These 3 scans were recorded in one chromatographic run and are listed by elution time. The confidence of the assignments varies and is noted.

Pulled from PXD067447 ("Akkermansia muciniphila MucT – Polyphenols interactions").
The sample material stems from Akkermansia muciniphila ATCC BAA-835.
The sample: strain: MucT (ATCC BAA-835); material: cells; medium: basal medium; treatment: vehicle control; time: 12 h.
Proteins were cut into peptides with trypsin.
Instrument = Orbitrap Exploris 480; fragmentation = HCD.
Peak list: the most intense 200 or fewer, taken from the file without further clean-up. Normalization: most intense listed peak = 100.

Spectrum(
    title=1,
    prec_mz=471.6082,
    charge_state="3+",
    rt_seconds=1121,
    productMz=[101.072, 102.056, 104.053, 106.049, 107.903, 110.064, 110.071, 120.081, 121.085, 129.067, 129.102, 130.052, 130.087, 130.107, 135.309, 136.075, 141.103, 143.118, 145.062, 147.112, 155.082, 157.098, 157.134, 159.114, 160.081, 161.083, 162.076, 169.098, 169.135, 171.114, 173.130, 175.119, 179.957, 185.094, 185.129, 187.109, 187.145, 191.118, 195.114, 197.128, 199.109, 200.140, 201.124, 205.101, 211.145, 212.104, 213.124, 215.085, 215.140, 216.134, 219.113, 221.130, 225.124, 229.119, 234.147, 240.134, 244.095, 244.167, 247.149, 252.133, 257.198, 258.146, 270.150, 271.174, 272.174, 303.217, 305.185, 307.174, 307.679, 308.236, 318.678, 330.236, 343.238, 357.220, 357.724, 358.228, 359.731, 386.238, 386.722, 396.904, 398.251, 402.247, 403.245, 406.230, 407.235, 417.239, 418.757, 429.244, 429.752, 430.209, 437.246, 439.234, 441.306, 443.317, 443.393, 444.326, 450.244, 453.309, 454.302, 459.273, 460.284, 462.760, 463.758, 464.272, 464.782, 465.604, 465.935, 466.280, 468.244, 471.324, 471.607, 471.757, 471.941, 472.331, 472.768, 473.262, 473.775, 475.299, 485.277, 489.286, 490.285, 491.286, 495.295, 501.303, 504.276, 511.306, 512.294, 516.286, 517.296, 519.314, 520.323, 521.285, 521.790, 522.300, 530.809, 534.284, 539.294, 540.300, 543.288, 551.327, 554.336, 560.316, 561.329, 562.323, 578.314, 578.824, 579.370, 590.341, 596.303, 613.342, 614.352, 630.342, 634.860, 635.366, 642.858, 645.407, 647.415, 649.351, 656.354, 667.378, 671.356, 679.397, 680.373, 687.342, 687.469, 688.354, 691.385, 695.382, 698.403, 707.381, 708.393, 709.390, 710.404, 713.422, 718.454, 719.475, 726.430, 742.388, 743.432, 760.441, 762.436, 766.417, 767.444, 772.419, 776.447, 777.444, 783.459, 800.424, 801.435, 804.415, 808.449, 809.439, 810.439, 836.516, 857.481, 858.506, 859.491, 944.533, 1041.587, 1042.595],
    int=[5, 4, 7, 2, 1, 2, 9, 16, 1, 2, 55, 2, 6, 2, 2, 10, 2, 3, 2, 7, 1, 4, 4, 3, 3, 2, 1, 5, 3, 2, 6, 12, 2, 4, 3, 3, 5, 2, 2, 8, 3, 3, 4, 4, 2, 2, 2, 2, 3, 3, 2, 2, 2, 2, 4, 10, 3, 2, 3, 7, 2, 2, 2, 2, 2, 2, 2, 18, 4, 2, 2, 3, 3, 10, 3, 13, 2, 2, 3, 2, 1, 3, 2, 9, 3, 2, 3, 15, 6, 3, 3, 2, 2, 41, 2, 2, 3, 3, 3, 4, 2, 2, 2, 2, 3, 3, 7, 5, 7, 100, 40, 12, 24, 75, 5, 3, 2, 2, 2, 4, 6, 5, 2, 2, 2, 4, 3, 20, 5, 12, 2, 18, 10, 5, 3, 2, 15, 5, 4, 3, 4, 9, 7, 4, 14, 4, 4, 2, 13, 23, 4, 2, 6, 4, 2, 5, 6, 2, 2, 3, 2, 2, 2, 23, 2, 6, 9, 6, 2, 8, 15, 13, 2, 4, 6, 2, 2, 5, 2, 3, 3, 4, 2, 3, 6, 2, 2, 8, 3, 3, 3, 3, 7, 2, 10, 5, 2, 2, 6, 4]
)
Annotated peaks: no assignments
Likeliest peptide: no confident match

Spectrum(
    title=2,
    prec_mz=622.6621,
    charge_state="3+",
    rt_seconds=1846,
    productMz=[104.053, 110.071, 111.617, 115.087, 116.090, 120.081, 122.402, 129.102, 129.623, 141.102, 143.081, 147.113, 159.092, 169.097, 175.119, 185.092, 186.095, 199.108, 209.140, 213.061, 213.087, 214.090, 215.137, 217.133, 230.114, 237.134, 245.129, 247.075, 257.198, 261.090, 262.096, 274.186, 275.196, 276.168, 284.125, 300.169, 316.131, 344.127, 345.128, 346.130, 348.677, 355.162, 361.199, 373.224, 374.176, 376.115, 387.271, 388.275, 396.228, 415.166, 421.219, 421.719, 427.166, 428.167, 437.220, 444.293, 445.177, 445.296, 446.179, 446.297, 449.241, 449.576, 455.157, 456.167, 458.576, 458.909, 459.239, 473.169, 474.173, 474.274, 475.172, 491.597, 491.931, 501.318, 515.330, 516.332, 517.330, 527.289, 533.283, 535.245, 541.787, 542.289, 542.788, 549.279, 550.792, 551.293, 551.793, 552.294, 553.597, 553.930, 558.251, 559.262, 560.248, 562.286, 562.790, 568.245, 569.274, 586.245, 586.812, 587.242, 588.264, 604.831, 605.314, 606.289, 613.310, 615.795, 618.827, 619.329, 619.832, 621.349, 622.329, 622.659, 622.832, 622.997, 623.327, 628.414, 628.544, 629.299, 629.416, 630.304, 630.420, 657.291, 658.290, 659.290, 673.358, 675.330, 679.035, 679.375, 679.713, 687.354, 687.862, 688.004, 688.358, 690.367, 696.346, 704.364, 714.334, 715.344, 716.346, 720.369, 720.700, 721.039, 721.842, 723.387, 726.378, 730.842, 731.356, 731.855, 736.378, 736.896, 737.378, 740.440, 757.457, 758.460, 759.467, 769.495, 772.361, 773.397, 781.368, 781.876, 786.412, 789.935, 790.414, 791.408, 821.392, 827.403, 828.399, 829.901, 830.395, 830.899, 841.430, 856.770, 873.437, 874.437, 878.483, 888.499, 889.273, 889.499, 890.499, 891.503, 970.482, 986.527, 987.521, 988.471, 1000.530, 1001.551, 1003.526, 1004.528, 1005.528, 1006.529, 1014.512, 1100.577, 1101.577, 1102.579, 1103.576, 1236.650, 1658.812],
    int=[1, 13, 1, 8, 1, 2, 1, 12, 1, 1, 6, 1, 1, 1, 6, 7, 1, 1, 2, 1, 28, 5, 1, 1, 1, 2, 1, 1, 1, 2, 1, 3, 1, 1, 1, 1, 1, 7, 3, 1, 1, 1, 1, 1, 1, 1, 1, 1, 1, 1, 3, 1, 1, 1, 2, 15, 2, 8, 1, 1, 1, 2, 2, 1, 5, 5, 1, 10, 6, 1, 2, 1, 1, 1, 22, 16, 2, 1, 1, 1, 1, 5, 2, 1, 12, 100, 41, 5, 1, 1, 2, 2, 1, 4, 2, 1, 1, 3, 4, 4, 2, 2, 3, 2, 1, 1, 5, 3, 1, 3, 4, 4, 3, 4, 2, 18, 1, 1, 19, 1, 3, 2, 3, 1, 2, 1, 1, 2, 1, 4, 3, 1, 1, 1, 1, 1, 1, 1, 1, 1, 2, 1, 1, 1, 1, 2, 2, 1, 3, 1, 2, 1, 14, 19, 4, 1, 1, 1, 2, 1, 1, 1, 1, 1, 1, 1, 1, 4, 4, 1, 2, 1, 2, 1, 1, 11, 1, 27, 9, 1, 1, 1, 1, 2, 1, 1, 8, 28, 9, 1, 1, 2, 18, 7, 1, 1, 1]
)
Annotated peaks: no assignments
Likeliest peptide: unidentified
Some peaks fit a peptide that may have been co-isolated: AAPDMELAGIVR, 2+, precursor 621.83. Ions: b(2) 143.08, y(1) 175.12, y(2) 274.19, b(4) 355.16, y(3) 387.27, y(4) 444.29, y(5) 515.33, y(6) 628.41, y(7) 757.46, y(8) 888.50, y(9) 1003.53, y(10) 1100.58

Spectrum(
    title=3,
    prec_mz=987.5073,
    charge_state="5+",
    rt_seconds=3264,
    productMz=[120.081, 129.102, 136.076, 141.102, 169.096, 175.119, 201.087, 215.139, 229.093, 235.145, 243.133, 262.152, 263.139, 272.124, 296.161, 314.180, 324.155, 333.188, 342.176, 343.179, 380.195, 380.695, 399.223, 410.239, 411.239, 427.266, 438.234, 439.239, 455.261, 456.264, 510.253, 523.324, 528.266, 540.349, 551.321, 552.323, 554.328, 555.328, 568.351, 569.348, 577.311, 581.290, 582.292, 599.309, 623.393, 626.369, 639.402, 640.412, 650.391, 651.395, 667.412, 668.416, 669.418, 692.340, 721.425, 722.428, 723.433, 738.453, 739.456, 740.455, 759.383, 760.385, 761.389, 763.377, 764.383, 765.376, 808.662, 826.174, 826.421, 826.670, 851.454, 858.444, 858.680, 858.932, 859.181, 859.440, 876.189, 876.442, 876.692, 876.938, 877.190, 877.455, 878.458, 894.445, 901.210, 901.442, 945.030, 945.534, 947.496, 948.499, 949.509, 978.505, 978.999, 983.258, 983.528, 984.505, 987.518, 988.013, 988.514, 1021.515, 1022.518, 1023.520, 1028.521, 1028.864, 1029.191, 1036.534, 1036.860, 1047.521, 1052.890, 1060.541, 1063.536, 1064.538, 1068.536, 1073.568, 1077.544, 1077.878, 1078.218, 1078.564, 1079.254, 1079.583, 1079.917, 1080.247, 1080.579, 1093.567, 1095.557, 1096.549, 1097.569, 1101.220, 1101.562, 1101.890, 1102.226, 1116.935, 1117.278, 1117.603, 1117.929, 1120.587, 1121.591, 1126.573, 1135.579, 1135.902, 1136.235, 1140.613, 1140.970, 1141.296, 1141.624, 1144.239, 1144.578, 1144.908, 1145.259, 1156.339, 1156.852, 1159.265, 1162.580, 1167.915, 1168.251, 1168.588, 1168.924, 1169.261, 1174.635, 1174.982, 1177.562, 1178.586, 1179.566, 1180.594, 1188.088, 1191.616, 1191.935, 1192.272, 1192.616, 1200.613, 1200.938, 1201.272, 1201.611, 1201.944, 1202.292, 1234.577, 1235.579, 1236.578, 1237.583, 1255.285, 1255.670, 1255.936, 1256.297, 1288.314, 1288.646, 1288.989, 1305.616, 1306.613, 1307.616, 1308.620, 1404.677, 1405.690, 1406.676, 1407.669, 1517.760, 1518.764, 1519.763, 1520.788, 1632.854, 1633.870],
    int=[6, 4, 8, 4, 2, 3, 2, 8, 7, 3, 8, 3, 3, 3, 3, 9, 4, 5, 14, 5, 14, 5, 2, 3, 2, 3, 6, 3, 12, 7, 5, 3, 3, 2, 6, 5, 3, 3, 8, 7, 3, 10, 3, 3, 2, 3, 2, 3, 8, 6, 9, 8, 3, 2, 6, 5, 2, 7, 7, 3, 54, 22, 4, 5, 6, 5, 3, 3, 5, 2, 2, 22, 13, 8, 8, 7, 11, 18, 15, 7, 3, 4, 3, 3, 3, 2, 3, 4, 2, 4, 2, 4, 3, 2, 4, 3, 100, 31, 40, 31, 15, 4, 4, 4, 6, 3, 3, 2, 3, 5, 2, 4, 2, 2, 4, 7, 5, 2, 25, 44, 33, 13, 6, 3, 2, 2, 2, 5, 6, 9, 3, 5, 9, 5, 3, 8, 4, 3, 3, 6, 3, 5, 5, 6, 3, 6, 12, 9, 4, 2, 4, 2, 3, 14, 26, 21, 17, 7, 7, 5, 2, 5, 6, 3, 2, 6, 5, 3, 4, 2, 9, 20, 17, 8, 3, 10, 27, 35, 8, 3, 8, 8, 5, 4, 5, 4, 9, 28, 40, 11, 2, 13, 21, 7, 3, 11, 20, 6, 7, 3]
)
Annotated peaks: no assignments
Likeliest peptide: no peptide assigned
Some peaks fit a peptide that may have been co-isolated: GGNIILVAGDDAIADMLASR, 2+, precursor 986.52. Ions: y(1) 175.12, b(3) 229.09, y(2) 262.15, y(3) 333.19, b(4) 342.18, b(5) 455.26, y(5) 577.31, b(7) 667.41, y(6) 692.34, b(8) 738.45, y(7) 763.38, y(9) 947.50, y(12) 1234.58, y(13) 1305.62, y(14) 1404.68, y(15) 1517.76